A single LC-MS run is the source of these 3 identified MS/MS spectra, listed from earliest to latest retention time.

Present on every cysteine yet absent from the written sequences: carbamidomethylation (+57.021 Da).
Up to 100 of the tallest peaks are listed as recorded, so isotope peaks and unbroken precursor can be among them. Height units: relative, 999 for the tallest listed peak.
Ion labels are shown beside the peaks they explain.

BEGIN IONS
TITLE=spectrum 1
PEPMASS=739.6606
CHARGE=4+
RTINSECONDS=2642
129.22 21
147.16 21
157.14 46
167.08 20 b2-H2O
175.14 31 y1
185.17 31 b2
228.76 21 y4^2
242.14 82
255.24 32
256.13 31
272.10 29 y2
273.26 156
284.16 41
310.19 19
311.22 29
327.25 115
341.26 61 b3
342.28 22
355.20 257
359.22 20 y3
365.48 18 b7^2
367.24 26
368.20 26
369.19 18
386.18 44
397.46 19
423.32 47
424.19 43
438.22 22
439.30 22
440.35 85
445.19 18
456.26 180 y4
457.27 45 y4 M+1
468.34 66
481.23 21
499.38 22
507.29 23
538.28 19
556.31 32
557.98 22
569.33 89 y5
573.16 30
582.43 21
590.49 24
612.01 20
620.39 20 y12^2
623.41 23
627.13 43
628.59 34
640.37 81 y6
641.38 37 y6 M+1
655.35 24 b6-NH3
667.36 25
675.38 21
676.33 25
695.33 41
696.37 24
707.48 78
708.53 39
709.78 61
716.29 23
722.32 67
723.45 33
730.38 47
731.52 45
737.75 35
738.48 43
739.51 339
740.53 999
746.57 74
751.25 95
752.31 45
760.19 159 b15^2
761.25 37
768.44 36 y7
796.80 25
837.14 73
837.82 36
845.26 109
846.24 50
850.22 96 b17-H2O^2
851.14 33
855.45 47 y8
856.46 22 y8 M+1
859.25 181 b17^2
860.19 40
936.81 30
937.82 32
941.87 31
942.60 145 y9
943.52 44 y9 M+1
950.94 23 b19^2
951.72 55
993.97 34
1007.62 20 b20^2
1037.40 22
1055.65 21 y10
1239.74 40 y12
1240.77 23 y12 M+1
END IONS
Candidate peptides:
  ALRPPHGPPRPGALTPTPSLSSQALPSPR: 99%

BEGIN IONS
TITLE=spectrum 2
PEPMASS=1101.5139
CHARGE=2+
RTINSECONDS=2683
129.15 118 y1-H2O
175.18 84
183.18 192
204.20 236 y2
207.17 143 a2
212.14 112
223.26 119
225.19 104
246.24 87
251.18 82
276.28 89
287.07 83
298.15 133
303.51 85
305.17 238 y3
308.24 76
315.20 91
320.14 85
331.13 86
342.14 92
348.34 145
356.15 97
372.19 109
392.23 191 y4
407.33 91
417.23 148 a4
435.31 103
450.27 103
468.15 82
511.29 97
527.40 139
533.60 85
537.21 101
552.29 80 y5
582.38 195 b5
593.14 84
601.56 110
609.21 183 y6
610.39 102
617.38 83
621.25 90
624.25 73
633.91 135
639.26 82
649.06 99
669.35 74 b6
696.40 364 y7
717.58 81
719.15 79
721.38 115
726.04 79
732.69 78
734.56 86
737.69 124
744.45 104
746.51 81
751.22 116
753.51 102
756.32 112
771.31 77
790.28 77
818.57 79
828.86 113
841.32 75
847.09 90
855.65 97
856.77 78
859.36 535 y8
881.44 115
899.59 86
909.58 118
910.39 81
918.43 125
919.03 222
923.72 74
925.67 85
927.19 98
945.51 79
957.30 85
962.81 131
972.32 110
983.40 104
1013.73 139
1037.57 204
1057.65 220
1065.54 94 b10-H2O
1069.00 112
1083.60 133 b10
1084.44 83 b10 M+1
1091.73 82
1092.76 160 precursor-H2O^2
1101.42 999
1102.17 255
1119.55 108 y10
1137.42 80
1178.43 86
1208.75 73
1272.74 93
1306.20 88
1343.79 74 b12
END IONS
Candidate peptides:
  FSPIHSTGQQFIYSGCSTGK: 99%

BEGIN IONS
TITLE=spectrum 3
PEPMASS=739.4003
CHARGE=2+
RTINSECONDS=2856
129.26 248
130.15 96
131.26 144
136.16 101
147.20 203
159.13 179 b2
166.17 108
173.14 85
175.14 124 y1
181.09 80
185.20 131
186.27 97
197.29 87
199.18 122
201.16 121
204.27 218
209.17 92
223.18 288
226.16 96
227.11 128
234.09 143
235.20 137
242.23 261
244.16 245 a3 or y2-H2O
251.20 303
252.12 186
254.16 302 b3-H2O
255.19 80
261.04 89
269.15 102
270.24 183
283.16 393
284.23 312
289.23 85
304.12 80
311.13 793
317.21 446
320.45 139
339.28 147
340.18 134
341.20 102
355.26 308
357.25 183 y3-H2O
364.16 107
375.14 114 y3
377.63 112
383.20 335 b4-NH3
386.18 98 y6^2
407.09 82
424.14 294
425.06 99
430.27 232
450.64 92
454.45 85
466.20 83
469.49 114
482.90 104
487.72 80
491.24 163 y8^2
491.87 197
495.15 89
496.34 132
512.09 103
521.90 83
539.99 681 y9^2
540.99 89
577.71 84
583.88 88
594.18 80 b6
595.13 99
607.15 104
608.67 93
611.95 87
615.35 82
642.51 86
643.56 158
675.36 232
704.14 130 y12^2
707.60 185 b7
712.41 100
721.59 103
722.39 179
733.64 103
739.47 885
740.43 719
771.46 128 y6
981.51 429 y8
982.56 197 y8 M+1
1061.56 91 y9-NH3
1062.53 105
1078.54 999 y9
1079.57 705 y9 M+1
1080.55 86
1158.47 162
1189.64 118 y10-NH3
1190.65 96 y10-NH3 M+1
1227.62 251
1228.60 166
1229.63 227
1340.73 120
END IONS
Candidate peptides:
  ASLQPPLQMHLSR: 99%

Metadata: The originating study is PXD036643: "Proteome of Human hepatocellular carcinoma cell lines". In terms of species, the sample is from Homo sapiens. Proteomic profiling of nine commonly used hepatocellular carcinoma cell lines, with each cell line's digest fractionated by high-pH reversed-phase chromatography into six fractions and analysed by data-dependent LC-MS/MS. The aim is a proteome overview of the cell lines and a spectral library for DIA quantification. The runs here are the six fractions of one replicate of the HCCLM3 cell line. The sample: run type: fraction series; strain: HCCLM3; material: cultured cells; health: hepatocellular carcinoma; medium: DMEM with 10% fetal bovine serum; extract: whole-cell lysate tryptic peptides, high-pH reversed-phase fractionated; fraction: 6. Proteins were digested with trypsin. Instrument: Q Exactive HF; fragmentation: HCD. Fragments were measured at unit resolution, so match them within 0.5 m/z.